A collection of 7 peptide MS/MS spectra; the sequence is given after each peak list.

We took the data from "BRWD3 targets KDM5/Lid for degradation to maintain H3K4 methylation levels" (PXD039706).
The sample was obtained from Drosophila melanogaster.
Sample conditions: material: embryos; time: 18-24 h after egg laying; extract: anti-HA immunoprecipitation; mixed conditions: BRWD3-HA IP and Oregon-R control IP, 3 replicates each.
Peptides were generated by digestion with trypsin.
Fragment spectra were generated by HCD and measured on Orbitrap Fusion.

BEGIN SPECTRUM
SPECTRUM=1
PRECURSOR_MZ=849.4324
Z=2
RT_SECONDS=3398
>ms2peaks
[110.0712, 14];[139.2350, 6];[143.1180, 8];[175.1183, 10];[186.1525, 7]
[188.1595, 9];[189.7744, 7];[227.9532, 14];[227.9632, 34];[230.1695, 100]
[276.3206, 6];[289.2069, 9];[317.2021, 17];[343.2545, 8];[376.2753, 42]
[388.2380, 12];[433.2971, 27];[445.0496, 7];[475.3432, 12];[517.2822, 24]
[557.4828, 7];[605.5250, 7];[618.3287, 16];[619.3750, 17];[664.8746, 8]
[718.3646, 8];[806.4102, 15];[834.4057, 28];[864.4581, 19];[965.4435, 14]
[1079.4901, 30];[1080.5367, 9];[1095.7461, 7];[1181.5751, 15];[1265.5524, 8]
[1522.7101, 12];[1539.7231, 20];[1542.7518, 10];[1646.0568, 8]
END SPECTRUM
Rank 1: [+229.1629]-SAETSEMNWGK[+229.1629], 99%
Error: +0.4 ppm
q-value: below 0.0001
Neutral mass: 1696.850 Da
Fragment annotation: 230.1695 tag ion | 289.2069 a1 | 317.2021 b1 | 376.2753 y1 | 388.2380 b2 | 433.2971 y2 | 517.2822 b3 | 618.3287 b4 | 619.3750 y3 | 806.4102 a6 | 834.4057 b6 | 864.4581 y5 | 965.4435 b7 | 1079.4901 b8 | 1080.5367 y7 | 1181.5751 y8

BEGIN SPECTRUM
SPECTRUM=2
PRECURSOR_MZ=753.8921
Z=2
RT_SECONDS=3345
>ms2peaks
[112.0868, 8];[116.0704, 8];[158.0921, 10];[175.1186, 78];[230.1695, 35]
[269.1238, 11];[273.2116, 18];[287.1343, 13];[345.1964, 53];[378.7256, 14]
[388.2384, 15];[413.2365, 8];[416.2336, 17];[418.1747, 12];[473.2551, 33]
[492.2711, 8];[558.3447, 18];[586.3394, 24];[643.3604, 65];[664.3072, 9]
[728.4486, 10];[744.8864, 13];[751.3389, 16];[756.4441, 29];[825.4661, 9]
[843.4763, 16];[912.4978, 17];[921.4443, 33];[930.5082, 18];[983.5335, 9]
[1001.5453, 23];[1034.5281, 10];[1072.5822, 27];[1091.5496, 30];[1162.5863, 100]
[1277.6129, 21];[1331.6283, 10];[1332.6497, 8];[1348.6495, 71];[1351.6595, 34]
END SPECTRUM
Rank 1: [+229.1629]-DAGLGLSSAAMER, 99%
Error: -1.0 ppm
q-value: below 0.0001
Neutral mass: 1505.770 Da
Fragment annotation: 112.0868 immonium R-17 | 158.0921 y1-17 | 175.1186 y1 | 230.1695 tag ion | 287.1343 y2-17 | 345.1964 b1 | 388.2384 a2 | 416.2336 b2 | 418.1747 y3-17 | 473.2551 b3 | 558.3447 a4 | 586.3394 b4 | 643.3604 b5 | 664.3072 y6 | 728.4486 a6 | 744.8864 parent-18^2+ | 751.3389 y7 | 756.4441 b6 | 825.4661 b7-18 | 843.4763 b7 | 912.4978 b8-18 | 921.4443 y9 | 930.5082 b8 | 983.5335 b9-18 | 1001.5453 b9 | 1034.5281 y10 | 1072.5822 b10 | 1091.5496 y11 | 1162.5863 y12

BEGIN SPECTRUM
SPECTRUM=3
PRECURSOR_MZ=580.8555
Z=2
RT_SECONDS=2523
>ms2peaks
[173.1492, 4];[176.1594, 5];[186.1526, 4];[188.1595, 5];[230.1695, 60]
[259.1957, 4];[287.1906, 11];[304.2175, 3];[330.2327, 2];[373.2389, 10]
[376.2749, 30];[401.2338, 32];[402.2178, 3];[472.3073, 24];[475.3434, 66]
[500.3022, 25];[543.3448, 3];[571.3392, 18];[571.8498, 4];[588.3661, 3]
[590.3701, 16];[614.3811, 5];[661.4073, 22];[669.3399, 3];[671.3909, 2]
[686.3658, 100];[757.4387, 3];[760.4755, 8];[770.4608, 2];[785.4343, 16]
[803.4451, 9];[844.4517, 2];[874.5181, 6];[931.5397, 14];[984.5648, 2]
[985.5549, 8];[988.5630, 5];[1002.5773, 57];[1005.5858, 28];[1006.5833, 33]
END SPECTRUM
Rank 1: [+229.1629]-GNVADVK[+229.1629], 99%
Error: -0.2 ppm
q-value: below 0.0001
Neutral mass: 1159.696 Da
Fragment annotation: 230.1695 tag ion | 259.1957 a1 | 287.1906 b1 | 373.2389 a2 | 376.2749 y1 | 401.2338 b2 | 472.3073 a3 | 475.3434 y2 | 500.3022 b3 | 543.3448 a4 | 571.3392 b4 | 571.8498 parent-18^2+ | 590.3701 y3 | 661.4073 y4 | 669.3399 b5-17 | 686.3658 b5 | 757.4387 a6 | 760.4755 y5 | 785.4343 b6 | 874.5181 y6

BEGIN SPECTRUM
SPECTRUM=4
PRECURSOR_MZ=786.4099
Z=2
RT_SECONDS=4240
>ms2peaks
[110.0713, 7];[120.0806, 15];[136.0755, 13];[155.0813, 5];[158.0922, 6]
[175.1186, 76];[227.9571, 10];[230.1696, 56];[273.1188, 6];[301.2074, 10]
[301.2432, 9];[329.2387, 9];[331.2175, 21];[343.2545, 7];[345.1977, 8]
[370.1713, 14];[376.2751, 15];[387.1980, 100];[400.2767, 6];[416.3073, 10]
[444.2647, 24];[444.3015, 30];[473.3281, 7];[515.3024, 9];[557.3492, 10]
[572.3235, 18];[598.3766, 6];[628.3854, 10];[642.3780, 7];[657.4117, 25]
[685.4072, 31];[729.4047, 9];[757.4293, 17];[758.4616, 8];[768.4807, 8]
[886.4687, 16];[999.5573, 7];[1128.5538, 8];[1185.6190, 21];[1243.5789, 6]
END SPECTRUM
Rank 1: [+229.1629]-VDLAEELADPDR, 99%
Error: +0.7 ppm
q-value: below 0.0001
Neutral mass: 1570.805 Da
Fragment annotation: 158.0922 y1-17 | 175.1186 y1 | 230.1696 tag ion | 273.1188 y2-17 | 301.2432 a1 | 329.2387 b1 | 370.1713 y3-17 | 387.1980 y3 | 444.2647 b2 | 557.3492 b3 | 628.3854 b4 | 757.4293 b5 | 886.4687 b6 | 999.5573 b7 | 1128.5538 y10 | 1185.6190 b9 | 1243.5789 y11

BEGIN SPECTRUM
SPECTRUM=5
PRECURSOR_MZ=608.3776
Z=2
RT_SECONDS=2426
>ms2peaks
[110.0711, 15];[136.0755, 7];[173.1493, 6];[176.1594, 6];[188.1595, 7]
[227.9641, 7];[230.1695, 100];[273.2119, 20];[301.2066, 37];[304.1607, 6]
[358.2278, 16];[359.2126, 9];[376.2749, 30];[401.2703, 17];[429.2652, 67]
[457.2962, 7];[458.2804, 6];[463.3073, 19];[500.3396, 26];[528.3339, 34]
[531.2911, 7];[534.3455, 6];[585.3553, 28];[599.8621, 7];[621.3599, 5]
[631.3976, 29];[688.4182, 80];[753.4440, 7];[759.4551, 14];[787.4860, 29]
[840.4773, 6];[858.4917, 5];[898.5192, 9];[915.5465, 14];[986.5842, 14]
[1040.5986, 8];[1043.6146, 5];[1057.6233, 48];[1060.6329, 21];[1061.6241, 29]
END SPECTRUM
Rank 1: [+229.1629]-AQVGPASK[+229.1629], 99%
Error: +1.5 ppm
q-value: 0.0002
Neutral mass: 1214.741 Da
Fragment annotation: 230.1695 tag ion | 273.2119 a1 | 301.2066 b1 | 376.2749 y1 | 401.2703 a2 | 429.2652 b2 | 458.2804 y7^2+ | 463.3073 y2 | 500.3396 a3 | 528.3339 b3 | 534.3455 y3 | 585.3553 b4 | 599.8621 parent-17^2+ | 631.3976 y4 | 688.4182 y5 | 753.4440 b6 | 787.4860 y6 | 840.4773 b7 | 898.5192 y7-17 | 915.5465 y7

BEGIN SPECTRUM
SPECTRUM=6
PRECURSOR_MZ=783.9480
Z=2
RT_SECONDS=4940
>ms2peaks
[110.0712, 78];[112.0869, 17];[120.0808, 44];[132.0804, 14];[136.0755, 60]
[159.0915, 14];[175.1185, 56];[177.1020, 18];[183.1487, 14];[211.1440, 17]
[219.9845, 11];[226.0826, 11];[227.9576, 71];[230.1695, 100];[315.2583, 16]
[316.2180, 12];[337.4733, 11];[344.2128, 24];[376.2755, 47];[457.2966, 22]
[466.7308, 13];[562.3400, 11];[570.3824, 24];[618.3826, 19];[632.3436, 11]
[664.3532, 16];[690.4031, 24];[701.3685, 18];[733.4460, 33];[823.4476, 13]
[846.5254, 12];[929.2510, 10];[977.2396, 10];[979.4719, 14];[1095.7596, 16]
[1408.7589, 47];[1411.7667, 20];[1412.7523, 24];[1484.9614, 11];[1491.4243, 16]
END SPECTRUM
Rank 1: [+229.1629]-NILYLQMSSLR, 99%
Error: +0.8 ppm
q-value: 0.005
Neutral mass: 1565.881 Da
Fragment annotation: 112.0869 immonium R-17 | 136.0755 immonium Y | 175.1185 y1 | 230.1695 tag ion | 316.2180 a1 | 344.2128 b1 | 457.2966 b2 | 570.3824 b3 | 733.4460 b4 | 846.5254 b5

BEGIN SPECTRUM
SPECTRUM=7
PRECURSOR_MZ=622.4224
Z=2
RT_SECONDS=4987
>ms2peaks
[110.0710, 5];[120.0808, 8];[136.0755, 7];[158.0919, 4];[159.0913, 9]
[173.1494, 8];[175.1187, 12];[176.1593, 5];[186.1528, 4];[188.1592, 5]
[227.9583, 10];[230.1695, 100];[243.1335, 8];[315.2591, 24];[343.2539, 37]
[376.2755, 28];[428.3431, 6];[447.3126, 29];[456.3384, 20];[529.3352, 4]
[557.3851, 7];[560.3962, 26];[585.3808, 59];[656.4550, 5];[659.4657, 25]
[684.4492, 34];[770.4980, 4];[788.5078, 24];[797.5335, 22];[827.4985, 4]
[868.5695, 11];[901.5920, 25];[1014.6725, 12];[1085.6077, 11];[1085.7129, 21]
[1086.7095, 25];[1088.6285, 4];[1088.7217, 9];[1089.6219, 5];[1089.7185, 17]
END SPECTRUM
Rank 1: [+229.1629]-LLEVLAK[+229.1629], 99%
Error: -1.2 ppm
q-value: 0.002
Source protein: GTPase-GDP dissociation stimulator vimar (vimar, A1Z6S7)
Taxon: Drosophila melanogaster
Neutral mass: 1242.830 Da
Fragment annotation: 230.1695 tag ion | 243.1335 int. LE | 315.2591 a1 | 343.2539 b1 | 376.2755 y1 | 428.3431 a2 | 447.3126 y2 | 456.3384 b2 | 557.3851 a3 | 560.3962 y3 | 585.3808 b3 | 656.4550 a4 | 659.4657 y4 | 684.4492 b4 | 770.4980 y5-18 | 788.5078 y5 | 797.5335 b5 | 868.5695 b6 | 901.5920 y6